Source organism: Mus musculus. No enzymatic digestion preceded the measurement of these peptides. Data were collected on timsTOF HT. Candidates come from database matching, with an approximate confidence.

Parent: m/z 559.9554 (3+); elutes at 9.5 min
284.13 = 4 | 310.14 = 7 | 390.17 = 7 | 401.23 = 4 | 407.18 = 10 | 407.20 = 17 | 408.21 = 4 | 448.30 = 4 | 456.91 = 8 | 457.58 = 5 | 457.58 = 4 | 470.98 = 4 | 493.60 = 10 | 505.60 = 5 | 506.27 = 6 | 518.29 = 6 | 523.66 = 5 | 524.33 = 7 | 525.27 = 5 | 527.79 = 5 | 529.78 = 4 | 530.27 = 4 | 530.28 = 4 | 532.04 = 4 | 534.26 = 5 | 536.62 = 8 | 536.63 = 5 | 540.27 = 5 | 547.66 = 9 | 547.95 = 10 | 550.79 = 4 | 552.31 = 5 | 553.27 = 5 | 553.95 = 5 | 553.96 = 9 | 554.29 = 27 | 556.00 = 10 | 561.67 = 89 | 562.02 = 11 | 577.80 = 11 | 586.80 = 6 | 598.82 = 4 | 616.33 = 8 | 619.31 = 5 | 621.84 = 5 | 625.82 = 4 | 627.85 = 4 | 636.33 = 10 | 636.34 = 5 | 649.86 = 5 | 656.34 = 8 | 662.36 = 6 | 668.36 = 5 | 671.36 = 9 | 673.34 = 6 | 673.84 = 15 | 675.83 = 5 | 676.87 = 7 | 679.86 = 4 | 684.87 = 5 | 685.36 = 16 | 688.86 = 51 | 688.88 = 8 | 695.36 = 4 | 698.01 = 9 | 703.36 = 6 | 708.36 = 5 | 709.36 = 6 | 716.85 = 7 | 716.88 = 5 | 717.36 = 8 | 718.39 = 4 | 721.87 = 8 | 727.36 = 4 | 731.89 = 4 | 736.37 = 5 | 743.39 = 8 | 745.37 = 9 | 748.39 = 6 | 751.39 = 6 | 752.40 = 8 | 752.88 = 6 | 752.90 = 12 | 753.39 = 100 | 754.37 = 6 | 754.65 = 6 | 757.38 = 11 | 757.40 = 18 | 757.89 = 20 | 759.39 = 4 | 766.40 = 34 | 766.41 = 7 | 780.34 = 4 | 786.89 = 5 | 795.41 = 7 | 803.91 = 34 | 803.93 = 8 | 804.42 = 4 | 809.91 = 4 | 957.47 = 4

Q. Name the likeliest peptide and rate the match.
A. ATEARPTTEKSVPYQ
Confidence in the match: almost certain, 99%
Other contenders: none close

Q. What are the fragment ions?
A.
y13++ 753.39
y12++ 688.86
y14++ 803.91
b14++ 766.40
parent-NH3+++ 554.29
b14-NH3++ 757.89
y3 407.20
b14-H2O++ 757.38
b11-H2O++ 577.80
b12++ 636.33
y2 310.14
y3-NH3 390.17
b11++ 586.80
b7-H2O 709.36
y6-H2O 703.36
b13++ 684.87
parent-H2O+++ 553.95
y12-H2O++ 679.86
b9 957.47
b7 727.36

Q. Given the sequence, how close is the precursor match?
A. The calculated m/z comes out at 559.9529, for an error of +4.4 ppm.